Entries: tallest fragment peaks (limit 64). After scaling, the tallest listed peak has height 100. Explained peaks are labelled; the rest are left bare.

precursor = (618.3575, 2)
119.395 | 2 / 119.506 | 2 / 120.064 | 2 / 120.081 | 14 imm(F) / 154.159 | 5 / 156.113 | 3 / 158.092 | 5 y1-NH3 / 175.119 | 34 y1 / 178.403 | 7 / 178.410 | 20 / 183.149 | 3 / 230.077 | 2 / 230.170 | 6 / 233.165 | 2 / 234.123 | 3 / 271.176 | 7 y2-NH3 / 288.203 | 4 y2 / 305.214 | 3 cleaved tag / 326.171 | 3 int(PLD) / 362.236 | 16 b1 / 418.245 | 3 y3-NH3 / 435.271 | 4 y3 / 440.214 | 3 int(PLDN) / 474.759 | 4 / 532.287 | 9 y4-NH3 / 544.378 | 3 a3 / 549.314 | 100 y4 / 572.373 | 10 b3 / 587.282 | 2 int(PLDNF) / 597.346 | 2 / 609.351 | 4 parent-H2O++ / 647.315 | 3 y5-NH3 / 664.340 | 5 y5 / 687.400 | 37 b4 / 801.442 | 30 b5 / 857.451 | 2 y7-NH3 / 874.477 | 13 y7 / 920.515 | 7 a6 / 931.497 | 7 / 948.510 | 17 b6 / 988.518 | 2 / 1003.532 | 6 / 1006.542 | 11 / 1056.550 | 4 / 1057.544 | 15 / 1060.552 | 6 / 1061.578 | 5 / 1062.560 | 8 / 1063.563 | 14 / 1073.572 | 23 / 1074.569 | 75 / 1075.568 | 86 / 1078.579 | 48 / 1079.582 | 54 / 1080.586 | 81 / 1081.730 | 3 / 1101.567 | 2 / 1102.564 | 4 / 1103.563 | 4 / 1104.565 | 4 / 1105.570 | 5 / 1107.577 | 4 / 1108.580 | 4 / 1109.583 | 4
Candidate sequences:
- (+304.21)-GPLDNFLR | confident, 99%
PTMs: a TMTpro tag on the N-terminus | Error: +0.8 ppm | Backbone bonds with an ion: 6 of 7 | Protein match: Chromatin assembly factor 1 subunit A (CHAF1A, Q13111) | Measured neutral mass: 1234.700 Da | Order not fixed by the main ion series: P2-L3

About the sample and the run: This sample is of Homo sapiens origin. Proteolytic enzyme: trypsin. Spectra from Orbitrap Fusion Lumos, fragmentation method HCD.